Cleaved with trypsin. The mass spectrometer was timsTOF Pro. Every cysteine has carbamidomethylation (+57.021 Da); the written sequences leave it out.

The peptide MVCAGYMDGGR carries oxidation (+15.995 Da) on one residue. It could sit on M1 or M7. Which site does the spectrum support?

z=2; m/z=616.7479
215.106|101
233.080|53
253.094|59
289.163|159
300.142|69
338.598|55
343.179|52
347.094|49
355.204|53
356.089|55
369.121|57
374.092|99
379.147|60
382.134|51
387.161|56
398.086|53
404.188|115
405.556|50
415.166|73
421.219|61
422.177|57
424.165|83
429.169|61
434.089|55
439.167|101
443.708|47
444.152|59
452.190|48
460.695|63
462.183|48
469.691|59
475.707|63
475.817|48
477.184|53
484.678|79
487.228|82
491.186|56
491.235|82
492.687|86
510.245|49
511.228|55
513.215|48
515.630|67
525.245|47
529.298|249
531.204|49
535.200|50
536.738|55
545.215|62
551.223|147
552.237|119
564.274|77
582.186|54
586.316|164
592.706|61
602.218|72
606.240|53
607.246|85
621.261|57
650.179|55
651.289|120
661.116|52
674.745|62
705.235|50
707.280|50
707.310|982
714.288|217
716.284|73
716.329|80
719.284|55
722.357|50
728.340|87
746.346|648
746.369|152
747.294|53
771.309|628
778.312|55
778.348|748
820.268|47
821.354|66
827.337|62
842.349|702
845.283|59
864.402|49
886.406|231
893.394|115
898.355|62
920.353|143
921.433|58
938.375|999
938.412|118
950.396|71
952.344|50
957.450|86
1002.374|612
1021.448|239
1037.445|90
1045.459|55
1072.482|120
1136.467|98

The fragment evidence, y7+ at 771.309, y8+ at 842.349 and y9+ at 1002.374, agrees with M7 but not with M1. The residue carrying it is M7: MVCAGYM(+15.99)DGGR.

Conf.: 99%
Labelled peaks: y3+ = 289.163, y4+ = 404.188, y5+ = 551.223, y6+ = 714.288, y7+ = 771.309, y8+ = 842.349, y9+ = 1002.374, b4+ = 462.183, y4-NH3+ = 387.161, y5-CH4SO+ = 487.228, y7-CH4SO+ = 707.310, y8-CH4SO+ = 778.348, y9-CH4SO+ = 938.375, y9-H2O++ = 492.687, y10-CH4SO+ = 1037.445, int. AGYM(+15.99) = 439.167